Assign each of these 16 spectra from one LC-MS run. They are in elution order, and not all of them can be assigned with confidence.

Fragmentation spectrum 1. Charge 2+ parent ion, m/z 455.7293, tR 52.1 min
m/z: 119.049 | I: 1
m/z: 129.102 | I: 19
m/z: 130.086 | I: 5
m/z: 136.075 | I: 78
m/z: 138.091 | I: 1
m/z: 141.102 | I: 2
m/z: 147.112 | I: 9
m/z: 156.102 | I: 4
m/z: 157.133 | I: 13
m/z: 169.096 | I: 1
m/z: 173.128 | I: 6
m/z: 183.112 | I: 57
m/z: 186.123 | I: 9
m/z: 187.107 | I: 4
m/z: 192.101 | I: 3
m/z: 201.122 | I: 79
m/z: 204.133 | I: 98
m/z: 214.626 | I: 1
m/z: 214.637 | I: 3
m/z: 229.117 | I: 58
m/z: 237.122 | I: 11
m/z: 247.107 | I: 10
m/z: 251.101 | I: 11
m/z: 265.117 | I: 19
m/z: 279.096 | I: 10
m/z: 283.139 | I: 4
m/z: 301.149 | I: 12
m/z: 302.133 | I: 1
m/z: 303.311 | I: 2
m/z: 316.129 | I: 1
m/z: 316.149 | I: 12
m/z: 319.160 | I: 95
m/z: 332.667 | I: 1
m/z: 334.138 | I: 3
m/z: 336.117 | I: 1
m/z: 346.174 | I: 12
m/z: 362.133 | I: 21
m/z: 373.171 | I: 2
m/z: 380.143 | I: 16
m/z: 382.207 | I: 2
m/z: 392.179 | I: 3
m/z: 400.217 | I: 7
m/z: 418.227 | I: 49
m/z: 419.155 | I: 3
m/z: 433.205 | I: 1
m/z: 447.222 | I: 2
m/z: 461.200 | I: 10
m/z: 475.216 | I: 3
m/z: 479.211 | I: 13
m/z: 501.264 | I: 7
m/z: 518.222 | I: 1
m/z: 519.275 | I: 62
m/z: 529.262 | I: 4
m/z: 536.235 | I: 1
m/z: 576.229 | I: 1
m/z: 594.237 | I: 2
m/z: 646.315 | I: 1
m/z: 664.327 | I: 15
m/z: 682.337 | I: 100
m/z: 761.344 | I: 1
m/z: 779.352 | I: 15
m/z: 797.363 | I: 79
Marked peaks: 147.11 [y1 +K], 204.13 [y2 +G], 319.16 [y3 +D], 418.23 [y4 +V], 519.28 [y5 +T], 682.34 [y6 +Y], 797.36 [y7 +N(+0.98)], 229.12 [b2 +LN(+0.98)], 392.18 [b3 +Y], 129.10 [y1-H2O], 130.09 [y1-NH3], 186.12 [y2-H2O], 187.11 [y2-NH3], 301.15 [y3-H2O], 302.13 [y3-NH3], 400.22 [y4-H2O], 501.26 [y5-H2O], 664.33 [y6-H2O], 332.67 [y6-H2O^2], 779.35 [y7-H2O], 475.22 [b4-H2O], 201.12 [a2], 237.12 [int YT-CO], 247.11 [int YT-H2O], 251.10 [int N(+0.98)Y-CO], 265.12 [int YT], 279.10 [int N(+0.98)Y], 316.15 [int TVD], 362.13 [int N(+0.98)YT-H2O], 373.17 [int TVDG], 380.14 [int N(+0.98)YT], 479.21 [int N(+0.98)YTV], 136.08 [Imm-Y]
Putative peptide: LN(+0.98)YTVDGK
Conf.: high, 99%
Protein match: Contactin-associated protein-like 2 (Cntnap2, A0A2B4SVV2)

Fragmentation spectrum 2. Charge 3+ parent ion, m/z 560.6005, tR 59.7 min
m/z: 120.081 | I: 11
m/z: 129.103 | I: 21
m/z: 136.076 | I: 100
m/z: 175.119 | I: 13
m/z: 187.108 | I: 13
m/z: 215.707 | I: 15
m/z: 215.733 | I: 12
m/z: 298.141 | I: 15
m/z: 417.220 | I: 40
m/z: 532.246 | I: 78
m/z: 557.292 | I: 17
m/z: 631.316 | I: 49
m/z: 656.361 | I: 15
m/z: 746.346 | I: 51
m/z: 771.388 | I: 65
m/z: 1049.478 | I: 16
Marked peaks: 175.12 [y1 +R], 417.22 [y3 +NQ], 532.25 [y4 +D], 631.32 [y5 +V], 746.35 [y6 +N(+0.98)], 557.29 [b5], 656.36 [b6 +V], 771.39 [b7 +D], 1049.48 [b9 +YN(+0.98)], 136.08 [Imm-Y]
Putative peptide: KIEADVDYN(+0.98)VDNQR
Conf.: fairly high, 90%
Protein match: Vitellogenin (AWC38_SpisGene2954, A0A2B4SSW5)

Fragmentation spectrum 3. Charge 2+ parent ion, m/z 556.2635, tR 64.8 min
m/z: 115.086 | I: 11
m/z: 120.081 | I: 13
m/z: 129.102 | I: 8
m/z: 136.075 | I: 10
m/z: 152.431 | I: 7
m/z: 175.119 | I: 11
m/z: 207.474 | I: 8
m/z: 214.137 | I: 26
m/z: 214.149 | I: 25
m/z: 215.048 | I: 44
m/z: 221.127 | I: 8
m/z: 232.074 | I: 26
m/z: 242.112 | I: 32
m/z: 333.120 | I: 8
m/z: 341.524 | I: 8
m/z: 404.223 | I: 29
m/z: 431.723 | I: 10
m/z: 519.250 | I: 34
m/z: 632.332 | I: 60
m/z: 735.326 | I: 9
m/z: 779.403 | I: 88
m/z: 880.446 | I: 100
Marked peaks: 175.12 [y1 +R], 404.22 [y3 +QT], 519.25 [y4 +N(+0.98)], 632.33 [y5 +L], 779.40 [y6 +F], 880.45 [y7 +T], 232.07 [b2 +AC(+57.02)], 333.12 [b3 +T], 431.72 [y7-H2O^2], 120.08 [Imm-F]
Putative peptide: AC(+57.02)TFLN(+0.98)QTR
Conf.: high, 98%
Protein match: Deleted in malignant brain tumors 1 protein (Dmbt1, A0A2B4SUF2)

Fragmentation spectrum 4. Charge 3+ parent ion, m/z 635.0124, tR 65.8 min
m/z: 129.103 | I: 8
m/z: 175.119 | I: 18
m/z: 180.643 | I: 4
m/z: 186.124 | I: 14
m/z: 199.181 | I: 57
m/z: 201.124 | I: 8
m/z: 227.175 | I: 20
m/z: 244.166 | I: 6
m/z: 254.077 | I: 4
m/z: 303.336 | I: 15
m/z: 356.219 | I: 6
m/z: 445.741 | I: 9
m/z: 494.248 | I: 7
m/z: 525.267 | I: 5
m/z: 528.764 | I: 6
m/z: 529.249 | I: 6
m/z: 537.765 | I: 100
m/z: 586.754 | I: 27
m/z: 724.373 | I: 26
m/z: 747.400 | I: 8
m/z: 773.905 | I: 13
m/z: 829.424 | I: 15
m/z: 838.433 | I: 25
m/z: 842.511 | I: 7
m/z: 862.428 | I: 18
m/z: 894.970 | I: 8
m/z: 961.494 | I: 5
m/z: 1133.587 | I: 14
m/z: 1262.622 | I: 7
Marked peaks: 175.12 [y1 +R], 747.40 [y6], 862.43 [y7 +D], 961.49 [y8 +V], 1133.59 [y10 +TA], 1262.62 [y11 +E], 724.37 [y13^2 +GK], 773.91 [y14^2 +V], 838.43 [y15^2 +E], 894.97 [y16^2 +I], 227.18 [b2 +II], 356.22 [b3 +E], 829.42 [y15-H2O^2], 199.18 [a2], 186.12 [int GK]
Putative peptide: IIEVGKETAVDESDKIR picked at isotope +1
Conf.: high, 99%
Protein match: Carbonic anhydrase 2 (CA2, A0A2B4RT58)

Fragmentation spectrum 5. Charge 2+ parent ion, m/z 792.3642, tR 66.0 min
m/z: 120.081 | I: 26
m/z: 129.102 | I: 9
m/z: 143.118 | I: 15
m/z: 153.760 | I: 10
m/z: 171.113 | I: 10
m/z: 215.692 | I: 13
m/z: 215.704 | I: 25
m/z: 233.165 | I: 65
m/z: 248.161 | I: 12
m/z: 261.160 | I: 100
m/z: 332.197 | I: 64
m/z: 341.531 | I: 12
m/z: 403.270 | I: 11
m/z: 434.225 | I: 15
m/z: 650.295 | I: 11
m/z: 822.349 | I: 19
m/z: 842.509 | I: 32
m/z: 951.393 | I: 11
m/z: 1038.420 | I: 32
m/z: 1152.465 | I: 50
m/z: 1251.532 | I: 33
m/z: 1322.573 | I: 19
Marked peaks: 248.16 [y2 +TK], 434.23 [y4 +AD], 650.30 [y6 +SE], 822.35 [y8 +GD], 951.39 [y9 +E], 1038.42 [y10 +S], 1152.47 [y11 +N], 1251.53 [y12 +V], 1322.57 [y13 +A], 261.16 [b2 +LF], 332.20 [b3 +A], 129.10 [y1-H2O], 233.17 [a2], 143.12 [int AV-CO], 171.11 [int AV], 120.08 [Imm-F]
Putative peptide: LFAVNSEGDSEADTK picked at isotope +1
Conf.: high, 99%
Protein match: Neural cell adhesion molecule 1 (Ncam1, A0A2B4S6H3)

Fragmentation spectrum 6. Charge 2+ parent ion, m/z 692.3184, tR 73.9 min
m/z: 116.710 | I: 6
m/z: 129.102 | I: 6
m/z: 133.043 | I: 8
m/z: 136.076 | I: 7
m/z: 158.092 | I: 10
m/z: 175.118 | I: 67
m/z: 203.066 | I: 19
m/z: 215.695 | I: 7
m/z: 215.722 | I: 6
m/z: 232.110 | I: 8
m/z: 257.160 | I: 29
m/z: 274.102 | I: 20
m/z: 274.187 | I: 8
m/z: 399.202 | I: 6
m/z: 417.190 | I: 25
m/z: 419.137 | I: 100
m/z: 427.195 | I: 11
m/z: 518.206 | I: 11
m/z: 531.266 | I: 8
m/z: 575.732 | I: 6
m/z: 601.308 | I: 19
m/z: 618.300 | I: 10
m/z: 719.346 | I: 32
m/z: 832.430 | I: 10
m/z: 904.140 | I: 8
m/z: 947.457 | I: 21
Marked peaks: 175.12 [y1 +R], 531.27 [y4 +PVC(+57.02)], 618.30 [y5 +S], 719.35 [y6 +T], 832.43 [y7 +L], 947.46 [y8 +N(+0.98)], 203.07 [b2 +SD], 274.10 [b3 +A], 158.09 [y1-NH3], 417.19 [y3-NH3], 133.04 [Imm-C(cam)], 136.08 [Imm-Y]
Putative peptide: SDAYN(+0.98)LTSPVC(+57.02)R
Conf.: fairly high, 90%
Protein match: UPF0577 protein KIAA1324-like (AWC38_SpisGene5271, A0A2B4SJ47)

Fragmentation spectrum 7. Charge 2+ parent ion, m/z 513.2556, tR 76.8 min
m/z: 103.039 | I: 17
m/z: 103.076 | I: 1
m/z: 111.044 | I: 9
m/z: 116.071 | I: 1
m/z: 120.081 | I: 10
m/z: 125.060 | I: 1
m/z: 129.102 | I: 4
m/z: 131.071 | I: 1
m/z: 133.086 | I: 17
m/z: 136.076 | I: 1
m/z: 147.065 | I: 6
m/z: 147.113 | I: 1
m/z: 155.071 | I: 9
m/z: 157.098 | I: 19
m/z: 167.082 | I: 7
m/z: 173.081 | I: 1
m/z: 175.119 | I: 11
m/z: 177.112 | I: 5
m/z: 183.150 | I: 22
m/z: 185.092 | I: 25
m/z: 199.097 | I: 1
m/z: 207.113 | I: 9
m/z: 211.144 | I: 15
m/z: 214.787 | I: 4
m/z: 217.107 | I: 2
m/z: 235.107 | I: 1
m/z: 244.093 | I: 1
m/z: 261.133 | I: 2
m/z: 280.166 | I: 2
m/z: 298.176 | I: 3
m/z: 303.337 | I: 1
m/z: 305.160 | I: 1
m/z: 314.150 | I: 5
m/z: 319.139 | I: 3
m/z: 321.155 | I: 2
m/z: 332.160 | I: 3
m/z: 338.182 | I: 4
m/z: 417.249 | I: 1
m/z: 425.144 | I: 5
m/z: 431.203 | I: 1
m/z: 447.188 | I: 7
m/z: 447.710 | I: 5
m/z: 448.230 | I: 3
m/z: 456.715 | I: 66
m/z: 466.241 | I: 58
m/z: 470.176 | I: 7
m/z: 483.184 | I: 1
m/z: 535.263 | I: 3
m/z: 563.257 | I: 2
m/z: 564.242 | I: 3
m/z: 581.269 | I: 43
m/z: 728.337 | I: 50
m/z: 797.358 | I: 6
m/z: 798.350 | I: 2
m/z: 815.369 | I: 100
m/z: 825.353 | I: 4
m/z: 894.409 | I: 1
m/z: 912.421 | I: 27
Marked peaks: 175.12 [y1 +R], 338.18 [y2 +Y], 466.24 [y3 +Q], 581.27 [y4 +N(+0.98)], 728.34 [y5 +F], 815.37 [y6 +S], 912.42 [y7 +P], 456.72 [y7^2], 211.14 [b2 +LP], 298.18 [b3 +S], 321.16 [y2-NH3], 448.23 [y3-H2O], 563.26 [y4-H2O], 564.24 [y4-NH3], 797.36 [y6-H2O], 894.41 [y7-H2O], 447.71 [y7-H2O^2], 280.17 [b3-H2O], 183.15 [a2], 157.10 [int PS-CO], 167.08 [int PS-H2O], 185.09 [int PS], 207.11 [int SF-CO], 235.11 [int SF], 244.09 [int N(+0.98)Q], 314.15 [int PSF-H2O], 332.16 [int PSF], 447.19 [int PSFN(+0.98)], 120.08 [Imm-F], 136.08 [Imm-Y]
Putative peptide: LPSFN(+0.98)QYR
Conf.: high, 99%
Protein match: Mucin-4 (MUC4, A0A2B4RR96)

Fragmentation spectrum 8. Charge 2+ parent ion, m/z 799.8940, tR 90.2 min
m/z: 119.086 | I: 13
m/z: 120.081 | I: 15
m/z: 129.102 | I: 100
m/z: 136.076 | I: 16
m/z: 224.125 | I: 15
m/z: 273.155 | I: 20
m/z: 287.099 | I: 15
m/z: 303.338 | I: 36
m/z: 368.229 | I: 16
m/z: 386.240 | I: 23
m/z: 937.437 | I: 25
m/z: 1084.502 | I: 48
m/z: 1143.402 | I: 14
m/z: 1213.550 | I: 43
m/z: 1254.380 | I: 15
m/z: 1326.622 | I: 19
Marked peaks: 937.44 [y8], 1084.50 [y9 +F], 1213.55 [y10 +E], 1326.62 [y11 +I], 273.16 [b3 +SGK], 386.24 [b4 +I], 368.23 [b4-H2O], 120.08 [Imm-F]
Putative peptide: SGKIEFGN(+0.98)ETFNVR
Conf.: medium, 70%
Other possibilities: SGKIEFGNETFN(+0.98)VR [very low, 10%]; another sequence or form [very low, 20%]
The peaks do not settle the modification site.

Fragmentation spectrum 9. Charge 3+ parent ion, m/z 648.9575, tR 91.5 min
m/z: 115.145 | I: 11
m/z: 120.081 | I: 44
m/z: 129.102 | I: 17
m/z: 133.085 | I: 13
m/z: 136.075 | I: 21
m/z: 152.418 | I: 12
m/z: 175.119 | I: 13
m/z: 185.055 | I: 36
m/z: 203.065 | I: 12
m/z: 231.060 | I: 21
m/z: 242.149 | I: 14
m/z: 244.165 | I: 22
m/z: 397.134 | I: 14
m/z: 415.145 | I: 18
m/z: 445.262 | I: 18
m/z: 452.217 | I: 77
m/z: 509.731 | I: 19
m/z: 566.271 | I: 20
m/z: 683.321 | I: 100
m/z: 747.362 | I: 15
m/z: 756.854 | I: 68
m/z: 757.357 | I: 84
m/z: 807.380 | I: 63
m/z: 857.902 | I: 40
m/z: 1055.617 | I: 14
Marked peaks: 175.12 [y1 +R], 445.26 [y3 +RN], 452.22 [y7^2], 509.73 [y8^2 +D], 566.27 [y9^2 +I], 683.32 [y11^2 +AY], 756.85 [y12^2 +F], 807.38 [y13^2 +T], 857.90 [y14^2 +T], 231.06 [b2 +DN(+0.98)], 415.15 [b4-H2O], 203.07 [a2], 120.08 [Imm-F], 136.08 [Imm-Y], 757.36 [y12^2 isotope]
Putative peptide: DN(+0.98)TTFAYIDVEDDRNR
Conf.: fairly high, 90%
Protein match: Protocadherin Fat 4 (FAT4, A0A2B4T2G2)

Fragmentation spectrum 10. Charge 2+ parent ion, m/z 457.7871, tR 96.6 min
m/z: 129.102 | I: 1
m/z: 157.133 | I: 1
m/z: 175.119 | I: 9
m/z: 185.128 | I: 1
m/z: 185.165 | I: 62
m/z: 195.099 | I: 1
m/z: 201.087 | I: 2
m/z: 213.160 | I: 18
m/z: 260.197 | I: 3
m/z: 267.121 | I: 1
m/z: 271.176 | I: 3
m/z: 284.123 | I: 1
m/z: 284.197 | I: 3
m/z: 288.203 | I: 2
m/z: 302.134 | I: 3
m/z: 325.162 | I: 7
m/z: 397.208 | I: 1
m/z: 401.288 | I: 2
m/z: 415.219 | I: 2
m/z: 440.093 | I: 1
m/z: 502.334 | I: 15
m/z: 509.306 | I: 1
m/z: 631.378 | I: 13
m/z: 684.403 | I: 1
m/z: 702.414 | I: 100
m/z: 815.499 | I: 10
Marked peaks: 175.12 [y1 +R], 288.20 [y2 +I], 401.29 [y3 +I], 502.33 [y4 +T], 631.38 [y5 +E], 702.41 [y6 +A], 815.50 [y7 +I], 213.16 [b2 +VI], 284.20 [b3 +A], 271.18 [y2-NH3], 684.40 [y6-H2O], 185.17 [a2], 157.13 [int IA-CO], 185.13 [int IA], 201.09 [int AE], 284.12 [int AET-H2O], 302.13 [int AET], 415.22 [int IAET]
Putative peptide: VIAETIIR
Conf.: high, 99%
Specificity: one end was not made by the enzyme

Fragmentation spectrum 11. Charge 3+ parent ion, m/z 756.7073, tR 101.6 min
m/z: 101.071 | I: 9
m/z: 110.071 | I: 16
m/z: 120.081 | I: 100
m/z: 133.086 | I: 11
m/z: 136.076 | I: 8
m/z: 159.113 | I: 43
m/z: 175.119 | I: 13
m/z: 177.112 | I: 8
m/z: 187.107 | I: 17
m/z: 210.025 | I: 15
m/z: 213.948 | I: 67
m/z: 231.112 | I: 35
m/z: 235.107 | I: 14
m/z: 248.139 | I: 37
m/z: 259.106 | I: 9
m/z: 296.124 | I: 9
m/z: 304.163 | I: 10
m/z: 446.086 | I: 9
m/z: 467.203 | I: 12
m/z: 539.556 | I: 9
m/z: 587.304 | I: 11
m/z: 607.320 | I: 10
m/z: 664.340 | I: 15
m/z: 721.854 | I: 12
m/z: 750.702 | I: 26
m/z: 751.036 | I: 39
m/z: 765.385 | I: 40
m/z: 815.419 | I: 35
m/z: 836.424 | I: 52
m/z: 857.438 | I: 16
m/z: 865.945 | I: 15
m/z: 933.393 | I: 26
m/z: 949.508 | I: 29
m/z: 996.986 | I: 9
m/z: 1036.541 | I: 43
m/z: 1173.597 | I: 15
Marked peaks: 175.12 [y1 +R], 607.32 [y5], 304.16 [y5^2], 664.34 [y6 +G], 765.39 [y7 +T], 836.42 [y8 +A], 949.51 [y9 +I], 1036.54 [y10 +S], 1173.60 [y11 +H], 587.30 [y11^2], 815.42 [y16^2], 865.95 [y17^2 +T], 721.85 [y14-NH3^2], 857.44 [y17-NH3^2], 259.11 [b2-NH3], 101.07 [a1], 248.14 [a2], 750.70 [precursor-H2O^3], 751.04 [precursor-NH3^3], 235.11 [int SF], 110.07 [Imm-H], 120.08 [Imm-F]
Putative peptide: QFN(+0.98)FTGLQGTHSIATGPSFTR
Conf.: medium, 80%
Other possibilities: Q(+0.98)FNFTGLQGTHSIATGPSFTR [very low, 10%]
Protein match: UPF0577 protein KIAA1324-like (AWC38_SpisGene5271, A0A2B4SJ47)

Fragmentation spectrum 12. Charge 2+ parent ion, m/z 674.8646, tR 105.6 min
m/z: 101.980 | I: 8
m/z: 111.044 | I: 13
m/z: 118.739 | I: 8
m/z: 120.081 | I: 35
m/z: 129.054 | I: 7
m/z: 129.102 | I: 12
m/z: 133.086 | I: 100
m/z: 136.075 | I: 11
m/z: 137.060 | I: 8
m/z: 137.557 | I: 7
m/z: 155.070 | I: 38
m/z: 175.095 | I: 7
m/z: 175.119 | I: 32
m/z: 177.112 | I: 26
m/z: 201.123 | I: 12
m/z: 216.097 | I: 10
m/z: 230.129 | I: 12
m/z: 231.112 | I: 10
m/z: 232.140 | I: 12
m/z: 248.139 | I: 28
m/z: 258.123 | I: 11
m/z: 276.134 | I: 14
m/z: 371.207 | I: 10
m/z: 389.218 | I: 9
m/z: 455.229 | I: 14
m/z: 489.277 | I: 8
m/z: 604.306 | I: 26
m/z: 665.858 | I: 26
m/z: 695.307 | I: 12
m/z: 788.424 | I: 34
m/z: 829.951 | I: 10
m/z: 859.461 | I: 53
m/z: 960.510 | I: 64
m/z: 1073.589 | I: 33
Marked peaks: 175.12 [y1 +R], 489.28 [y4 +SLN], 604.31 [y5 +N(+0.98)], 788.42 [y7 +LA], 859.46 [y8 +A], 960.51 [y9 +T], 1073.59 [y10 +I], 276.13 [b2 +QF], 389.22 [b3 +I], 258.12 [b2-H2O], 371.21 [b3-H2O], 248.14 [a2], 665.86 [precursor-H2O^2], 201.12 [int SL], 120.08 [Imm-F]
Putative peptide: QFITALAN(+0.98)SLNR
Conf.: fairly high, 95%
Other possibilities: QFITALANSLN(+0.98)R [very low, 5%]
The peaks do not settle the modification site.
Protein match: Polycystic kidney disease protein 1-like 1 (PKD1L1, A0A2B4SPA5)

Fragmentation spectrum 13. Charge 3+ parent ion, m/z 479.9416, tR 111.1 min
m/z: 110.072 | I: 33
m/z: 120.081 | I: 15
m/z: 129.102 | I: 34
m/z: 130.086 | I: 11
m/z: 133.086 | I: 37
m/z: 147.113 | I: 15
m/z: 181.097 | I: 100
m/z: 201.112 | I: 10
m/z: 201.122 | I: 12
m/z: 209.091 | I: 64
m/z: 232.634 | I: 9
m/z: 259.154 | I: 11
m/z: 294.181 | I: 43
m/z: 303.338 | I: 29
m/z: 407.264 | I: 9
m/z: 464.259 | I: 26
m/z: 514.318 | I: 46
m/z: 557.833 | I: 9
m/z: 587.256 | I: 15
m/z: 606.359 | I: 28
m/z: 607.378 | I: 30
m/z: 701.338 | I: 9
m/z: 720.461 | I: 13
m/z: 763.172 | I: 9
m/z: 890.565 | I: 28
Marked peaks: 147.11 [y1 +K], 294.18 [y2 +F], 407.26 [y3 +L], 607.38 [y5 +SL], 720.46 [y6 +I], 890.57 [y8 +GI], 514.32 [y9^2 +H], 557.83 [y10^2 +S], 606.36 [y11^2 +P], 129.10 [y1-H2O], 130.09 [y1-NH3], 209.09 [b2-H2O], 587.26 [b6-H2O], 201.12 [int IS], 110.07 [Imm-H], 120.08 [Imm-F]
Putative peptide: EPPSHGIISLLFK
Conf.: high, 99%
Specificity: one end was not made by the enzyme

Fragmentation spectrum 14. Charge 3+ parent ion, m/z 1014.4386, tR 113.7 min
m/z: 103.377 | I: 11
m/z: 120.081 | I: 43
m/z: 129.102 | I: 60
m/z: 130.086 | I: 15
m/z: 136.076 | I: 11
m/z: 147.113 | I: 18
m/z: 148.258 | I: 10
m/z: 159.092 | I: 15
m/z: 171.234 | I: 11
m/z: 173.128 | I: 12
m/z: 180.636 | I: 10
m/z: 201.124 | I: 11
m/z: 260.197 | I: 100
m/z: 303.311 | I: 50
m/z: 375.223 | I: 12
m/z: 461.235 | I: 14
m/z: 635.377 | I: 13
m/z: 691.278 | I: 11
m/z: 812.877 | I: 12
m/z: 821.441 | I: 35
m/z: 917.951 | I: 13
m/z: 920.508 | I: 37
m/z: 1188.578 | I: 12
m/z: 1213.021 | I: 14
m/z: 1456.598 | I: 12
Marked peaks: 147.11 [y1 +K], 260.20 [y2 +L], 375.22 [y3 +D], 635.38 [y5 +FL], 821.44 [y7 +GE], 920.51 [y8 +V], 812.88 [y14^2], 1213.02 [y21^2], 201.12 [b2 +IS], 129.10 [y1-H2O], 130.09 [y1-NH3], 173.13 [a2], 120.08 [Imm-F], 159.09 [Imm-W]
Putative peptide: ISNWDFC(+57.02)DGSSFDC(+57.02)DEGKVGEFLDLK picked at isotope +1
Conf.: fairly high, 90%
Protein match: Uncharacterized protein (AWC38_SpisGene4534, A0A2B4SQ90)

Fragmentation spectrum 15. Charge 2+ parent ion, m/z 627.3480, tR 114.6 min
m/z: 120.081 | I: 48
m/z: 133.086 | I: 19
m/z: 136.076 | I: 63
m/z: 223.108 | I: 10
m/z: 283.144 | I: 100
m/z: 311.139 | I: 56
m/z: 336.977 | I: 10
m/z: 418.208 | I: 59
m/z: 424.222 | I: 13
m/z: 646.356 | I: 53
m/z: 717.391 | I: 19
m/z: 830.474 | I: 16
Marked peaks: 646.36 [y5], 717.39 [y6 +A], 830.47 [y7 +L], 311.14 [b2 +YF], 424.22 [b3 +I], 418.21 [y3-H2O], 283.14 [a2], 120.08 [Imm-F], 136.08 [Imm-Y]
Putative peptide: YFILAPLW(+15.99)SK
Conf.: very low, 30%
Other possibilities: YFILAP(+15.99)LWSK [very low, 10%]; another sequence or form [low, 60%]
The peaks do not settle the modification site.

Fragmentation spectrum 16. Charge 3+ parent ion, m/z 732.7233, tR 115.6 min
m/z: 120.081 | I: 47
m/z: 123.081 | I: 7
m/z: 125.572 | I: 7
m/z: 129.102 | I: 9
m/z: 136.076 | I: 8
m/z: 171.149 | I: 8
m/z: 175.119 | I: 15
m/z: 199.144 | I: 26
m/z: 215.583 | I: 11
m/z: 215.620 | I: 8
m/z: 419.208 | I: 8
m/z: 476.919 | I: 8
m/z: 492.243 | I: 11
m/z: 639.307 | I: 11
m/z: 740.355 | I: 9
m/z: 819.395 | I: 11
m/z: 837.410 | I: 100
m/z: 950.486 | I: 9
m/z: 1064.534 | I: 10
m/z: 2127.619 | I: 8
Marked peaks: 175.12 [y1 +R], 492.24 [y4 +TTD], 639.31 [y5 +F], 740.36 [y6 +T], 837.41 [y7 +P], 419.21 [y7^2], 950.49 [y8 +I], 1064.53 [y9 +N], 199.14 [b2 +VV], 819.40 [y7-H2O], 171.15 [a2], 120.08 [Imm-F], 136.08 [Imm-Y]
Putative peptide: VVTVTQIDYLNIPTFTTDR
Conf.: fairly high, 90%
Specificity: one end was not made by the enzyme

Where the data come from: Sample from Stylophora pistillata. Experimental condition: material: skeleton (cleaned skeletal powder); treatment: BS3 cross-linking; extract: EDTA-soluble skeletal organic matrix. Peptides were produced with trypsin as the protease. Instrument = Q Exactive HF.